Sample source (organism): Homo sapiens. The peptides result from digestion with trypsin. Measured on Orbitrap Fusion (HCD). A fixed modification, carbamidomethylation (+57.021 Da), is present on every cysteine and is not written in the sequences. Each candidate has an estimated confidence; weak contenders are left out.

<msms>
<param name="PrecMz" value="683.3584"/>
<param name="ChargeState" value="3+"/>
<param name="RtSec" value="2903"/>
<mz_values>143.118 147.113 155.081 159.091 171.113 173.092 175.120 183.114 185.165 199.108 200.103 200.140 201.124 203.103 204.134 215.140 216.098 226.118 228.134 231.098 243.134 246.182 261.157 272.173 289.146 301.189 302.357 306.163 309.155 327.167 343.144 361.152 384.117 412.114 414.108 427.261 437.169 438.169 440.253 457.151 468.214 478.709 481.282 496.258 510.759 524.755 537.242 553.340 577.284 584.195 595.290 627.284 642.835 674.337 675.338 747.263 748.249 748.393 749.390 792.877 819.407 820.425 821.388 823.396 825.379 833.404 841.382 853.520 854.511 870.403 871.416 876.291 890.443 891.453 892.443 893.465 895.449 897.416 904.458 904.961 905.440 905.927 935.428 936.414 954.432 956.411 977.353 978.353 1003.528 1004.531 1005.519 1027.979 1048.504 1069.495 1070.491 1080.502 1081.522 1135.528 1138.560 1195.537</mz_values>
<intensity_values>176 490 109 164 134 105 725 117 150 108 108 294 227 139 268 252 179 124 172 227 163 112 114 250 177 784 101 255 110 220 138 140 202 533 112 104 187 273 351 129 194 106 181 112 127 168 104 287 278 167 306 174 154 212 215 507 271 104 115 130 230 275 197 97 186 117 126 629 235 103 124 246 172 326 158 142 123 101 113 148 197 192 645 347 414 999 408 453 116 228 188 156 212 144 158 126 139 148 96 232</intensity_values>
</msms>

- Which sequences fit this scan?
  SQIHEPENLM(+15.99)PTQIIPGK [almost certain]

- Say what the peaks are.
  147.113 → y1
204.134 → y2
301.189 → y3
853.520 → y8
427.261 → y8 2+
216.098 → b2
595.290 → b5
821.388 → b7
935.428 → b8
468.214 → b8 2+
1048.504 → b9
524.755 → b9 2+
1195.537 → b10
577.284 → b5-H2O
674.337 → b6-H2O
309.155 → internal-PTQ-H2O
327.167 → internal-PTQ
440.253 → internal-PTQI

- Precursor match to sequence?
  The expected m/z is 683.3542, making the error +6.1 ppm.

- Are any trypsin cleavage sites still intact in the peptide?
  Count: 0.

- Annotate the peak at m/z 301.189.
  m/z 301.189 is due to y3, that is, the last 3 residues (PGK), charge 1+.